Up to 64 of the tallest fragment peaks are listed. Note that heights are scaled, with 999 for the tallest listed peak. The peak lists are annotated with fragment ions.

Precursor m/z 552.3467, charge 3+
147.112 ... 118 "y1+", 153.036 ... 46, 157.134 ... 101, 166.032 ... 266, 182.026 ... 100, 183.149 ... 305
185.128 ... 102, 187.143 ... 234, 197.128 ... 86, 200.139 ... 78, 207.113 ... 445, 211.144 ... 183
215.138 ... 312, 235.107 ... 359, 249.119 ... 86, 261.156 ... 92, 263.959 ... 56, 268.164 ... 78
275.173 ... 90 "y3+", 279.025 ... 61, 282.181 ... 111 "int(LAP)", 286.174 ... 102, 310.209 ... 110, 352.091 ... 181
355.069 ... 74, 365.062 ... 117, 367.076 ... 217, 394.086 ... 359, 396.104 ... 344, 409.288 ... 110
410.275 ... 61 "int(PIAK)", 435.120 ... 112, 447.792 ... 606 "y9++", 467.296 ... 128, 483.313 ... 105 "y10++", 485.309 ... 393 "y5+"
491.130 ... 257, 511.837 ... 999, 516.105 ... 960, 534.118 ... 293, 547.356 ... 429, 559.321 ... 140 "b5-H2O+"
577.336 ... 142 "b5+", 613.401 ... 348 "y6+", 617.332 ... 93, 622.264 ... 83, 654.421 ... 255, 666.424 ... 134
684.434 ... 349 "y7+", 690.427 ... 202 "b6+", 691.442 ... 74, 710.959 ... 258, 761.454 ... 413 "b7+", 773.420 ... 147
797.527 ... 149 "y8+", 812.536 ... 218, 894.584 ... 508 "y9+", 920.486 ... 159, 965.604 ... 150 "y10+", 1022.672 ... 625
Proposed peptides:
1. KYAITLAPIAKPLAGK, probability 0.99
Modifications: none | Theoretical neutral mass: 1654.0182 Da | Intensity explained: 28% | Bonds covered: 9 of 15 | Precursor neutral mass: 1654.018 Da

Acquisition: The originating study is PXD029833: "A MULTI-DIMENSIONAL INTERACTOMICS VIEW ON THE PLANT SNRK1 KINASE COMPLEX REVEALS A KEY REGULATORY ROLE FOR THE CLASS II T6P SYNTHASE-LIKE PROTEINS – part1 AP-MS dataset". The sample under study is from Arabidopsis thaliana. enzyme=trypsin.